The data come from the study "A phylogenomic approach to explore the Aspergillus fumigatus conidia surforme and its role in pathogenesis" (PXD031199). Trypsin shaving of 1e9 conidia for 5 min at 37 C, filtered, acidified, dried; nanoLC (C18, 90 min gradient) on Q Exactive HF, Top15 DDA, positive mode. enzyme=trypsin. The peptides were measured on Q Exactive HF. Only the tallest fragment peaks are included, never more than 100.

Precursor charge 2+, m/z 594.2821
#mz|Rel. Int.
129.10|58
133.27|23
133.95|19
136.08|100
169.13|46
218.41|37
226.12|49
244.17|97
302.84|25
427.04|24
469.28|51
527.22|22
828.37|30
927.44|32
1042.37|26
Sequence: YPVDDEPQPK
Confidence in the match: 90%
Modifications: none
Molecular formula: C53H78N12O19
Calculated monoisotopic mass: 1186.5506 Da
Backbone bonds with an ion: 4 of 9
Observed mass: 1186.550 Da
Labelled peaks: y1-H2O 129.10; Imm-Y 136.08; internal PQ 226.12; y2 244.17; y4 469.28; y7 828.37; y8 927.44